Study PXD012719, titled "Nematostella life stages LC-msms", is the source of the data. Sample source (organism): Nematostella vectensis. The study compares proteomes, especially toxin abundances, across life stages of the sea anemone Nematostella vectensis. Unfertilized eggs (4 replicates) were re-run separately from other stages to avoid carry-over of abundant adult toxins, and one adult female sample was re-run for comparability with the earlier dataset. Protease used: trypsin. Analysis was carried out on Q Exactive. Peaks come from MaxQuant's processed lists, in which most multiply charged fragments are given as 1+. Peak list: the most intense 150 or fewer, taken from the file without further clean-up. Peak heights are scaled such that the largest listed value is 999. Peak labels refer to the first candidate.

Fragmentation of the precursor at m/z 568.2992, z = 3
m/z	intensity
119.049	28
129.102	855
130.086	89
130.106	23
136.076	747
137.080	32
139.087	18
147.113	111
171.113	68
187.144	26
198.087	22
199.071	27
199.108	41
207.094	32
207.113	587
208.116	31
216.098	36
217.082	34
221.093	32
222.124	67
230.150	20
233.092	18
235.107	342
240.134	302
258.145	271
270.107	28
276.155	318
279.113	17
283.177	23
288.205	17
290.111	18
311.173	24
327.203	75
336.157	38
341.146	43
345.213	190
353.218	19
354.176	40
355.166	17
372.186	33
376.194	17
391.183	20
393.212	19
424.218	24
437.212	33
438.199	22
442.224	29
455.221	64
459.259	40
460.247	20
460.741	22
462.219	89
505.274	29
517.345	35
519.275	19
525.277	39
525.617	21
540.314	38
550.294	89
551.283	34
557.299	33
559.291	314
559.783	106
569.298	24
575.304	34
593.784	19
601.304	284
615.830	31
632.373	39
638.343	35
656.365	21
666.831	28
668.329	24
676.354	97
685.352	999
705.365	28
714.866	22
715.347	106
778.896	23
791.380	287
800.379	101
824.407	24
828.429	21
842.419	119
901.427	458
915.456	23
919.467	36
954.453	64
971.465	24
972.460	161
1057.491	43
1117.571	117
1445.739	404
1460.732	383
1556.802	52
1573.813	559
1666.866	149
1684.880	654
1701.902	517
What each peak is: y(1)-H2O at 129.102 | y(1)-NH3 at 130.086 | y(1)-H2O M+1 at 130.106 | y(1) at 147.113 | a(2) at 230.150 | b(2)-H2O at 240.134 | b(2) at 258.145 | y(2) at 276.155 | PTK internal at 327.203 | b(3)-H2O at 354.176 | b(3)-NH3 at 355.166 | b(3) at 372.186 | y(3) at 391.183 | b(4)-H2O at 455.221 | y(8)^2+ at 460.247 | y(4) at 462.219 | b(9)-H2O^2+ at 505.274 | y(10)-H2O^2+ at 550.294 | y(5)-H2O at 557.299 | y(10)^2+ at 559.291 | y(5) at 575.304 | y(11)^2+ at 615.830 | PTKDTI internal at 656.365 | y(6) at 676.354 | b(13)-H2O^2+ at 705.365 | y(13)-NH3^2+ at 714.866 | b(14)^2+ at 778.896 | y(7) at 791.380 | y(8) at 919.467 | y(10) at 1117.571 | y(13) at 1445.739 | b(14) at 1556.802 | y(14) at 1573.813
Top candidate: EKNTLPTKDTIADEK
Match confidence: almost certain, 99%
Other possibilities: none in contention
PTMs: none | Formula: C72H123N19O28 | Precursor error: -1.6 ppm | Intensity explained: 38% | Bonds covered: 13 of 14 | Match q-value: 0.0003 | From protein: Thypedin (NEMVEDRAFT_v1g238389, A7RHW3) | Protein positions: 67-81 | Protein's organism: Nematostella vectensis | Observed mass: 1701.876 Da | Stretches of unproven order: P6-T7